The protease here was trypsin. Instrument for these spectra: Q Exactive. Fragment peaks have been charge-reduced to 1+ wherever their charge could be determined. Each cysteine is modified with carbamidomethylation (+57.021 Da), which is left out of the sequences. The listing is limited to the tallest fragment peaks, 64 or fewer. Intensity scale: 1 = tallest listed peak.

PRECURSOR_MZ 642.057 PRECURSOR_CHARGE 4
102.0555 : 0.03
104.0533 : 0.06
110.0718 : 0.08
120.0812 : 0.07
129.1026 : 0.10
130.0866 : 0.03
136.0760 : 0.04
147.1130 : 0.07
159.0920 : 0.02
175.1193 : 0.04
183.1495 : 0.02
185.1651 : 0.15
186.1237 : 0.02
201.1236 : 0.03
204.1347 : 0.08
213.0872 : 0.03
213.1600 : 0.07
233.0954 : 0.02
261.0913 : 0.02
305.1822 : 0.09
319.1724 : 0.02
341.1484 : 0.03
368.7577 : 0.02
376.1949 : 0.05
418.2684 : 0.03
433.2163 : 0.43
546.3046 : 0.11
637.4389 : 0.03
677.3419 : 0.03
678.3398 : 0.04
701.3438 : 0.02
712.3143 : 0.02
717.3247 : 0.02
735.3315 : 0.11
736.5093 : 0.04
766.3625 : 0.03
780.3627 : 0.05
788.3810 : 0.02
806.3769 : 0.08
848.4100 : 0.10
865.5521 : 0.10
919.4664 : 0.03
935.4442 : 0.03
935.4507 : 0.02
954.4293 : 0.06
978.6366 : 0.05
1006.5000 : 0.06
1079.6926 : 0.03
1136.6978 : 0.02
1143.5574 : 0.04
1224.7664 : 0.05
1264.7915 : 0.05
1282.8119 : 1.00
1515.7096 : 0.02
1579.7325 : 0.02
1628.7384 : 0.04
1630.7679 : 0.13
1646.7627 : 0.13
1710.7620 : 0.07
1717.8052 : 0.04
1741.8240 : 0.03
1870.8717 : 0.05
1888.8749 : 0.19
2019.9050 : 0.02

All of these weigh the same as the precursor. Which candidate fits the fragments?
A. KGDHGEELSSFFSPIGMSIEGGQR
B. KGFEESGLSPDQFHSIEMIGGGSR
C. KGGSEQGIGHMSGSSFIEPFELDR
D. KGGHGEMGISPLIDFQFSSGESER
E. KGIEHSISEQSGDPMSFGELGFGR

Chosen: B (KGFEESGLSPDQFHSIEMIGGGSR).

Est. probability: 0.99
Ions assigned: 175.1193 is y1 +R, 319.1724 is y3 +GS, 376.1949 is y4 +G, 433.2163 is y5 +G, 546.3046 is y6 +I, 677.3419 is y7 +M, 806.3769 is y8 +E, 919.4664 is y9 +I, 1006.5000 is y10 +S, 1143.5574 is y11 +H, 1630.7679 is y15, 1717.8052 is y16 +S, 186.1237 is b2 +KG, 735.3315 is b7, 848.4100 is b8 +L, 935.4442 is b9 +S, 780.3627 is b14^2, 1646.7627 is b15 +S, 1888.8749 is b17 +IE, 2019.9050 is b18 +M, 788.3810 is y8-H2O, 1515.7096 is y14-H2O, 935.4507 is y18-H2O^2, 717.3247 is b7-H2O, 1628.7384 is b15-H2O, 1741.8240 is b16-H2O, 1870.8717 is b17-H2O, 201.1236 is int(LS), 213.0872 is int(PD), 233.0954 is int(EM-CO), 261.0913 is int(EM), 341.1484 is int(PDQ), 102.0555 is immonium E, 104.0533 is immonium M, 110.0718 is immonium H, 120.0812 is immonium F